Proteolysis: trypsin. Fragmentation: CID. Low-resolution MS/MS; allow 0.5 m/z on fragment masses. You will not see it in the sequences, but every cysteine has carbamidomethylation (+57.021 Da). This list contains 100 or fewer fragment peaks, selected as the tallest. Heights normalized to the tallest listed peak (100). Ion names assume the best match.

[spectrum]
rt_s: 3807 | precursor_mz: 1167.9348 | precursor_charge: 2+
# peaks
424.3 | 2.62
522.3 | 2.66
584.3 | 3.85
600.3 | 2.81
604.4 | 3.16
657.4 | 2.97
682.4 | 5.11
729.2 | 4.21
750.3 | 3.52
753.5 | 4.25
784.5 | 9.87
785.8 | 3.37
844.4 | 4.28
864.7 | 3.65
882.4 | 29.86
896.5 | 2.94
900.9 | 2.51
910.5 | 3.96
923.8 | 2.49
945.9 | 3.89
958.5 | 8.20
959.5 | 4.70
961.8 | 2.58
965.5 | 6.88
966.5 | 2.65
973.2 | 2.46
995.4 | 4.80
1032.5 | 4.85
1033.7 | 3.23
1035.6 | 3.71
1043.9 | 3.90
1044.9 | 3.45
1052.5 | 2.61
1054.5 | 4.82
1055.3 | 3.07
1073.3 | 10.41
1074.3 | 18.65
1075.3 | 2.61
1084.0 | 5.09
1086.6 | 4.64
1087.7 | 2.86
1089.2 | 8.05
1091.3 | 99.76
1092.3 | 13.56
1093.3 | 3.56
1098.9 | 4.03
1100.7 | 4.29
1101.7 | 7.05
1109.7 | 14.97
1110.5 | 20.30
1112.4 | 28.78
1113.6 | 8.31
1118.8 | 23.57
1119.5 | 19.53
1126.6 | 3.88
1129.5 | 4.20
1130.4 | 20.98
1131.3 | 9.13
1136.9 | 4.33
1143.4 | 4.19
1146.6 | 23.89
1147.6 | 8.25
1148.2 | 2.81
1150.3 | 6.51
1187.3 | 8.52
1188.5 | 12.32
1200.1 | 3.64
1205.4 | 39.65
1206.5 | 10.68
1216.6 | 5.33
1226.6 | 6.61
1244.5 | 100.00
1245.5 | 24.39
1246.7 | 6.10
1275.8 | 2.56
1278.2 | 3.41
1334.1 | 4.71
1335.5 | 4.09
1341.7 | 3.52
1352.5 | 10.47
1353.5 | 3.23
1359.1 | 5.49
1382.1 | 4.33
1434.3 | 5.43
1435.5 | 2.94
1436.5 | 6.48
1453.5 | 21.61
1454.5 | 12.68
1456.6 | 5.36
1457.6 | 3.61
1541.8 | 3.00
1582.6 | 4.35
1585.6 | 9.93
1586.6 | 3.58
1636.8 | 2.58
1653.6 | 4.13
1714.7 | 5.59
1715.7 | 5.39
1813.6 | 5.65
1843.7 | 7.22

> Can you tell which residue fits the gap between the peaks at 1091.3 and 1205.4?
The distance between the peaks is 114.1, which fits the residue mass of asparagine (N), 114.0.

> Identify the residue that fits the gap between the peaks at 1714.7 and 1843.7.
The residue matching the gap of 129.0 is glutamate (E), residue mass 129.0.

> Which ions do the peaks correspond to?
750.3 (y6), 1091.3 (y9 +PDE), 1205.4 (y10 +N), 1352.5 (y11 +F), 1453.5 (y12 +T), 1582.6 (y13 +E), 1653.6 (y14 +A), 1813.6 (y15 +C), 522.3 (b4), 682.4 (b5 +C), 882.4 (b7 +AE), 1130.4 (b9 +TF), 1244.5 (b10 +N), 1341.7 (b11 +P), 1456.6 (b12 +D), 1585.6 (b13 +E), 1714.7 (b14 +E), 1843.7 (b15 +E), 1073.3 (y9-H2O), 1074.3 (y9-NH3), 1335.5 (y11-NH3), 1436.5 (y12-NH3), 424.3 (b4-H3PO4), 584.3 (b5-H3PO4), 965.5 (b8-H2O), 1032.5 (b9-H3PO4), 1112.4 (b9-H2O), 1146.6 (b10-H3PO4), 995.4 (b17-H3PO4^2+), 1052.5 (b18-H3PO4^2+), 784.5 (b7-H3PO4 or b13-H2O^2+), 1118.8 (precursor-H3PO4^2+), 1033.7 (b9-H3PO4 13C), 1075.3 (y9-NH3 13C), 1092.3 (y9 13C), 1113.6 (b9-H2O 13C), 1131.3 (b9 13C), 1147.6 (b10-H3PO4 13C), 1206.5 (y10 13C), 1245.5 (b10 13C), 1353.5 (y11 13C), 1454.5 (y12 13C), 1457.6 (b12 13C), 1586.6 (b13 13C), 1715.7 (b14 13C)

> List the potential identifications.
RVS(ph)VCAETFNPDEEEEDND - 0.99

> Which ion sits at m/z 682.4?
m/z 682.4: b5, the first 5 residues (RVSVC), charge 1+.